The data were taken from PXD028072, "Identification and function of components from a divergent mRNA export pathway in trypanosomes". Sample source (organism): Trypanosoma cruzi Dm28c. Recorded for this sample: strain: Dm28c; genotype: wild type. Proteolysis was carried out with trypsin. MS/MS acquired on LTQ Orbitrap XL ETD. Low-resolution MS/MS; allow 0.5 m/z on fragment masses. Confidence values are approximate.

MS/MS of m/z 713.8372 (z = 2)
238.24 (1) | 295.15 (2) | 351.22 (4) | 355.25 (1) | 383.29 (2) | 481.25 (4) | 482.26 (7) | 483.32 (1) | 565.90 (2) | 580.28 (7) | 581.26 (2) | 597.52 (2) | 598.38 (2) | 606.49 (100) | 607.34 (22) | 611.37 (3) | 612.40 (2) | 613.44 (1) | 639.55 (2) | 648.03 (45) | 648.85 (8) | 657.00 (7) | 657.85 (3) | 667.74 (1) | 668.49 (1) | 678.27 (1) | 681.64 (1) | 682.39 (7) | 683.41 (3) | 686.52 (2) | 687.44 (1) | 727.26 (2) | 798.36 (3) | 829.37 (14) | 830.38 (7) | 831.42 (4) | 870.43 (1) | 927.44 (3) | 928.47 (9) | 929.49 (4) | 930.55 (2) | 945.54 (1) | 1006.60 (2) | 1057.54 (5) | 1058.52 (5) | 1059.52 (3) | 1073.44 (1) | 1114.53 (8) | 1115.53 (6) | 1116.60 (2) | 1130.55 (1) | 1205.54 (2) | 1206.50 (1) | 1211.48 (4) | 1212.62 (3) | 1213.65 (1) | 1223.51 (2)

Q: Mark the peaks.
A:
351.22 → y3 +FGK
482.26 → y4 +M
611.37 → y5 +E
682.39 → y6 +A
829.37 → y7 +F
928.47 → y8 +V
1057.54 → y9 +E
1114.53 → y10 +G
1211.48 → y11 +P
606.49 → y11++
657.00 → y12++ +T
598.38 → b7
1223.51 → b12
648.03 → y12-H2O++
481.25 → b6-H2O
580.28 → b7-H2O
727.26 → b8-H2O
798.36 → b9-H2O
927.44 → b10-H2O
1058.52 → b11-H2O
1205.54 → b12-H2O
483.32 → y4 isotope
581.26 → b7-H2O isotope
683.41 → y6 isotope
830.38 → y7 isotope
929.49 → y8 isotope
1059.52 → b11-H2O isotope
1115.53 → y10 isotope
1206.50 → b12-H2O isotope
1212.62 → y11 isotope

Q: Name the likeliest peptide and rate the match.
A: GGTPGEVFAEMFGK - confident

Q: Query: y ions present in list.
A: y3, y4, y5, y6, y7, y8, y9, y10, y11 and y12.

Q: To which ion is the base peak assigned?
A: The ion y11++ gives the peak at m/z 606.49; it corresponds to the last 11 residues (PGEVFAEMFGK), charge 2+.

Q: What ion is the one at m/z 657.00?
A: The m/z 657.00 peak is y12++, meaning the last 12 residues (TPGEVFAEMFGK), charge 2+.

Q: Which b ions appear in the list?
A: b7 and b12.